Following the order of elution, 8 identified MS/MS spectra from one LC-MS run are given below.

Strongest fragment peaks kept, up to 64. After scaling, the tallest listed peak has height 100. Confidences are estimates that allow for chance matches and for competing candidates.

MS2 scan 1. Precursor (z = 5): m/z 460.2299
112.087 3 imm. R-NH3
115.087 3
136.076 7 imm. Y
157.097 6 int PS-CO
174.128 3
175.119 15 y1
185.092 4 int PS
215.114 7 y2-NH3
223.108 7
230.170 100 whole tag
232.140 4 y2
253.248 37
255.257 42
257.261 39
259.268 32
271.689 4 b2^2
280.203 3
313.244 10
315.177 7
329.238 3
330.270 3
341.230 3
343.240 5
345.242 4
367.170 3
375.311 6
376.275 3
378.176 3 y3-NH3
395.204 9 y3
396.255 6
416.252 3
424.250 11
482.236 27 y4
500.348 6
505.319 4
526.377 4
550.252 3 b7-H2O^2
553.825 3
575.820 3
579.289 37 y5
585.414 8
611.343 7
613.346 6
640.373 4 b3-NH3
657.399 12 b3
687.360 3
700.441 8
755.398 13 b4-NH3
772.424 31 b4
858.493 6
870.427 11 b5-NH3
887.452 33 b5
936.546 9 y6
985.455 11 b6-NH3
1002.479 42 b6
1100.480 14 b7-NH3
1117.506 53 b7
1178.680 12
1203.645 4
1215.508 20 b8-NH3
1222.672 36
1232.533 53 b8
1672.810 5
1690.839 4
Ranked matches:
1) (tmt)-RRDDDDDDEK(tmt)PSYGR	0.99
Mods: a TMT 6/10/11-plex tag on the N-terminus and a TMT 6/10/11-plex tag on K10; Mass error: +2.0 ppm; Bond coverage: 13 of 14

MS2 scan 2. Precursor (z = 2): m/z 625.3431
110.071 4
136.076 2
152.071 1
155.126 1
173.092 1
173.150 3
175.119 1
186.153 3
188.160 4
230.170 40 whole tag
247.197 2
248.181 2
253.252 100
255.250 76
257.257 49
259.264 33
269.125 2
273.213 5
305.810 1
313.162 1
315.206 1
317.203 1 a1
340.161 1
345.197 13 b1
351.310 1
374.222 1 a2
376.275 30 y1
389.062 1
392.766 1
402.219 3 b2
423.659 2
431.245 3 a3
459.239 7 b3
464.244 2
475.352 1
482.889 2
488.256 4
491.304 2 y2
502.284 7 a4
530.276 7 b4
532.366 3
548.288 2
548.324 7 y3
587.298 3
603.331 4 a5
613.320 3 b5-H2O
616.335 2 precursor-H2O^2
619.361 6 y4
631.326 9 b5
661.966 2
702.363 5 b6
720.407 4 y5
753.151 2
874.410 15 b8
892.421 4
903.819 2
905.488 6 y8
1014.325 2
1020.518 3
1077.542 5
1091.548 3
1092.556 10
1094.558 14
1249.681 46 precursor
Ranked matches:
1) (tmt)-DGGATAGDK(tmt)	0.99
Mods: a TMT 6/10/11-plex tag on the N-terminus and a TMT 6/10/11-plex tag on K9; Mass error: +0.1 ppm; Bond coverage: 8 of 8

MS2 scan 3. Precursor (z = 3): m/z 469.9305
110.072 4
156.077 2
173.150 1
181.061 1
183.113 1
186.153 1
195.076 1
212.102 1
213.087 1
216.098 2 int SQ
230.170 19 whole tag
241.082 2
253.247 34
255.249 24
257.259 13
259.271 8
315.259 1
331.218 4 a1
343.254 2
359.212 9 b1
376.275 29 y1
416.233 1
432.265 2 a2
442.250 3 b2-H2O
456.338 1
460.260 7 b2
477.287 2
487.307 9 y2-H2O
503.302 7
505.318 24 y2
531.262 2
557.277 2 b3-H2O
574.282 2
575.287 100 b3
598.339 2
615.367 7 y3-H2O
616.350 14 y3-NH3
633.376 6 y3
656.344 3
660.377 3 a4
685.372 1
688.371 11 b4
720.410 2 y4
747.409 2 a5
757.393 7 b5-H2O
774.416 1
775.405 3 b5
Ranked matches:
1) (tmt)-ETDLSQEK(tmt)	0.99
Mods: a TMT 6/10/11-plex tag on the N-terminus and a TMT 6/10/11-plex tag on K8; Mass error: +2.7 ppm; Bond coverage: 7 of 7

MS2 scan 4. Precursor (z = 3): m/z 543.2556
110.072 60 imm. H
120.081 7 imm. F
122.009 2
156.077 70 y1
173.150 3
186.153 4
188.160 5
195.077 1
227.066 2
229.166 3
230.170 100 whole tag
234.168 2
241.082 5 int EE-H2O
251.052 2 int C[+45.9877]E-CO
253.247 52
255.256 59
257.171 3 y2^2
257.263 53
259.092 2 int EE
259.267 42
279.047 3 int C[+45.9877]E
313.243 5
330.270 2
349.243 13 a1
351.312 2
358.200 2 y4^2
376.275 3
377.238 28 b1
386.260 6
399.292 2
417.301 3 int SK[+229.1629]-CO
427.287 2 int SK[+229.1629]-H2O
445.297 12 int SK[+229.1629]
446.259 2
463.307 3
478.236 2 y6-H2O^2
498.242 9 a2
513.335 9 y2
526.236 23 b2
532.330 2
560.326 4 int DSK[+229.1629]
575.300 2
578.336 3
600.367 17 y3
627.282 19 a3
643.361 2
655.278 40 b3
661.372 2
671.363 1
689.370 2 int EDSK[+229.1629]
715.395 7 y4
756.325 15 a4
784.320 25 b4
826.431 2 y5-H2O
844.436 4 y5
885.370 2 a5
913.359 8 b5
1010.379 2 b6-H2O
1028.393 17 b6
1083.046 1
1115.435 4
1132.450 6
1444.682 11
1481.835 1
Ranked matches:
1) [+229.1629]-FC[+45.9877]EEEDSK[+229.1629]H	0.90

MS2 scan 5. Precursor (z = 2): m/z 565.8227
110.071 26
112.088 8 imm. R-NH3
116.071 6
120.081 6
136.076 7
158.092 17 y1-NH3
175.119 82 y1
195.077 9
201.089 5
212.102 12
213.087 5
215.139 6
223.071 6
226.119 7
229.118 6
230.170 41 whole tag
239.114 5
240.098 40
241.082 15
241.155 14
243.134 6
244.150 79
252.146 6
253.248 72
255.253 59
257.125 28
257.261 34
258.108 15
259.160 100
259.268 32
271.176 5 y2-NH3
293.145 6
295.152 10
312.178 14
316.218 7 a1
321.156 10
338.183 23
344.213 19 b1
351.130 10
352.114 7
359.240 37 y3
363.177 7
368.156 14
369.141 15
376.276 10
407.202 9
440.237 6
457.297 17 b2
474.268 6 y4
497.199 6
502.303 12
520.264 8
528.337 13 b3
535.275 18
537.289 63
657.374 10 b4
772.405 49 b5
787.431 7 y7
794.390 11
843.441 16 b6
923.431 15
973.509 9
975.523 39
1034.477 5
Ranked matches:
1) (tmt)-NLAEDALR	0.99
Mods: a TMT 6/10/11-plex tag on the N-terminus; Mass error: +1.3 ppm; Bond coverage: 7 of 7

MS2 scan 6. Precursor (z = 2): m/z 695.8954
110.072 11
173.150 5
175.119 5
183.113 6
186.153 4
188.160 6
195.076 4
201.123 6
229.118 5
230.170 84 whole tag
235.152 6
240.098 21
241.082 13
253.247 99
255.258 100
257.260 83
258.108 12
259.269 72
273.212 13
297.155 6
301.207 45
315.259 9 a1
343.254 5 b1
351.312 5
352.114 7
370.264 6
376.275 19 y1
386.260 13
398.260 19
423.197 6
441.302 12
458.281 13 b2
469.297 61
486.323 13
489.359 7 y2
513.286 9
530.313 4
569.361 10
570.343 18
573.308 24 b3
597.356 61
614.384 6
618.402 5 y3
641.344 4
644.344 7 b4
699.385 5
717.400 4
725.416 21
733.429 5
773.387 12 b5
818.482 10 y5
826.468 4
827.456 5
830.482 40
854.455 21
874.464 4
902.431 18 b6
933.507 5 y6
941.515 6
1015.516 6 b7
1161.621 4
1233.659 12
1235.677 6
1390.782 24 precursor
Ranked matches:
1) (tmt)-IDDAEEIK(tmt)	0.90
Mods: a TMT 6/10/11-plex tag on the N-terminus and a TMT 6/10/11-plex tag on K8; Mass error: +0.4 ppm; Bond coverage: 7 of 7

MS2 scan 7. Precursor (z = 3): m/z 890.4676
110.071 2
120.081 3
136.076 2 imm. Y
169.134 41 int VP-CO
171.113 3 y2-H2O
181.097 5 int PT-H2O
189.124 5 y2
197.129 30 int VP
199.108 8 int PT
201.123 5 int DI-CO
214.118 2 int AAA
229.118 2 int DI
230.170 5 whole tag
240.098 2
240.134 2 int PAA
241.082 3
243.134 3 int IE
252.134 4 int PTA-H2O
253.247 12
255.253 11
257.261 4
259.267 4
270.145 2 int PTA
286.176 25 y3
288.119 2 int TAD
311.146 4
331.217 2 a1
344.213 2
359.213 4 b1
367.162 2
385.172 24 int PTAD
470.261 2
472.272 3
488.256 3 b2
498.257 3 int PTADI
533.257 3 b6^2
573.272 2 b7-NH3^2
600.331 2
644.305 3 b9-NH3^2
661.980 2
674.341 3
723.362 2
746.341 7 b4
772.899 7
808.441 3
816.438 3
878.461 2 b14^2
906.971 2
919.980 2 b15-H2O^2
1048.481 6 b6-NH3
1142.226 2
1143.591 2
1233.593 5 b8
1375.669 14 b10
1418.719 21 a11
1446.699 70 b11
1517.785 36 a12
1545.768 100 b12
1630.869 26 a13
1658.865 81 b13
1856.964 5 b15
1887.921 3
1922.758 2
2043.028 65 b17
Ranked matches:
1) (tmt)-EEEEYRPAAAAVLPTADIEVPVA	0.99
Mods: a TMT 6/10/11-plex tag on the N-terminus; Mass error: +0.4 ppm; Bond coverage: 14 of 22

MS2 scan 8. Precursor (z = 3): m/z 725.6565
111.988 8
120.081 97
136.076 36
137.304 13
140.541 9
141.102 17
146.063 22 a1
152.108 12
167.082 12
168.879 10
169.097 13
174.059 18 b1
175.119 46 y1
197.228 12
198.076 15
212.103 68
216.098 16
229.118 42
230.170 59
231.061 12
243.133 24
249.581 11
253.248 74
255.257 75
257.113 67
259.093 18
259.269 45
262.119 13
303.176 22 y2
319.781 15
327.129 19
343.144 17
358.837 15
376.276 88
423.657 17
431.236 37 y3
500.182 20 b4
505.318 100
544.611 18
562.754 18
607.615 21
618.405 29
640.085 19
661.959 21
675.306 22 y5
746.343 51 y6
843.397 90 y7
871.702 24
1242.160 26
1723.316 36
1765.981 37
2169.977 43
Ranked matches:
1) (ac)-MDPNMIADMASLPAEDQQR	0.90
Mods: acetylation on the N-terminus; Mass error: +1.6 ppm; Bond coverage: 8 of 18

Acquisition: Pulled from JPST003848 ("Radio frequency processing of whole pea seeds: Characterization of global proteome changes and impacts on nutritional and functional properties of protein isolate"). The sample was taken from Lathyrus oleraceus subsp. oleraceus. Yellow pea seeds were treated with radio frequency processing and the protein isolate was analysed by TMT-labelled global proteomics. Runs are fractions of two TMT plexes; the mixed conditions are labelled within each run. Experimental condition: material: seed protein isolate. The proteins underwent trypsin digestion. These spectra were measured on Q Exactive.